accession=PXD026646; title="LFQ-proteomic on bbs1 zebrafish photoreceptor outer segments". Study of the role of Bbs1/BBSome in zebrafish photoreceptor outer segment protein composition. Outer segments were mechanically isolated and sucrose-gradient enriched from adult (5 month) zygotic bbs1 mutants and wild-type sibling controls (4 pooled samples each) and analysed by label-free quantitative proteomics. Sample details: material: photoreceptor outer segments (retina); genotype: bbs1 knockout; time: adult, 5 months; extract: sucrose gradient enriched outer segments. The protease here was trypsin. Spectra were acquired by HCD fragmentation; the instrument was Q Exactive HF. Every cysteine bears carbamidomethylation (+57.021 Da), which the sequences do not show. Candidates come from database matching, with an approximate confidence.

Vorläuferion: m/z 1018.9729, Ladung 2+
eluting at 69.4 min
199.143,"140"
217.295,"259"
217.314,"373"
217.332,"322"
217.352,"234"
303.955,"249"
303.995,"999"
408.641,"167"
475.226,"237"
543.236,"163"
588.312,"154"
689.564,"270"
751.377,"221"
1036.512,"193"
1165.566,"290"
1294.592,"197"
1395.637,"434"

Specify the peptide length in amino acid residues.
It has 18 residues.

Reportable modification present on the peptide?
No modifications to list.

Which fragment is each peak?
y4 at 475.23 | y5 +L at 588.31 | y6 +Y at 751.38 | y9 +ADV at 1036.51 | y10 +E at 1165.57 | y11 +E at 1294.59 | y12 +T at 1395.64 | b2 +VV at 199.14 | b5 +NDD at 543.24

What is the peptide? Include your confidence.
1. VVNDDVTEEADVYLENGR - very strong

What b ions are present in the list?
b2 and b5.

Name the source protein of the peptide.
Collapsin response mediator protein 5.2 (dpysl5b, Q52PJ8), residues 18 to 35.